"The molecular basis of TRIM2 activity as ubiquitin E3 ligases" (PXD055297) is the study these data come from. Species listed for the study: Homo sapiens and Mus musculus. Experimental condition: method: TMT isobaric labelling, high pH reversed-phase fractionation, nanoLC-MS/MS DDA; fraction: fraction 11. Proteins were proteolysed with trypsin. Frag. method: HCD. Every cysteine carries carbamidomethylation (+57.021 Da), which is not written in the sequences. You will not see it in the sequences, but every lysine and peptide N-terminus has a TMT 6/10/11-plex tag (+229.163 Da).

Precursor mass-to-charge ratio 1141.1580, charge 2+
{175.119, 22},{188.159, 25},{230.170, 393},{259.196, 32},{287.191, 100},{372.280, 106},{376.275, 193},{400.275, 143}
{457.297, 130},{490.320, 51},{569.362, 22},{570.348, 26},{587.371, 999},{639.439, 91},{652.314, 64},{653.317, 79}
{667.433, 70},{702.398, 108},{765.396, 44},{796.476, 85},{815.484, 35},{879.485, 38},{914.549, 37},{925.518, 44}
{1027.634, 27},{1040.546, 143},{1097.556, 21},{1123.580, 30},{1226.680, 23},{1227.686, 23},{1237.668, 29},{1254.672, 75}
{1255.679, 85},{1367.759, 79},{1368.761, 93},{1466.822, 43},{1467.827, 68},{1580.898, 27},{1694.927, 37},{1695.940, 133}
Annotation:
y1: 376.275
y2: 490.320
y3: 587.371
y4: 702.398
y5: 815.484
y6: 914.549
y7: 1027.634
b1: 287.191
b2: 400.275
b3: 457.297
b5: 667.433
b6: 796.476
b7: 925.518
b8: 1040.546
b10: 1254.672
b11: 1367.759
b12: 1466.822
b14: 1694.927
y3-H2O: 569.362
y3-NH3: 570.348
y11-H2O: 1467.827
b9-H2O: 1123.580
a1: 259.196
a2: 372.280
a5: 639.439
a10: 1226.680
whole tag: 230.170
a10 iso1: 1227.686
b10 iso1: 1255.679
b11 iso1: 1368.761
Peptide call: GLGPIEEDTILVIDPNK
Reliability: very high, 99%
Molecular formula: C97[13C]8H175N21[15N]2O32 | Theoretical neutral mass: 2280.2983 Da | Share of listed intensity explained: 88% | Bonds covered: 14 of 16 | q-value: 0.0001 | Protein's organism: Mus musculus | Neutral mass: 2280.301 Da | Order taken from the database: P4-I5, T9-I10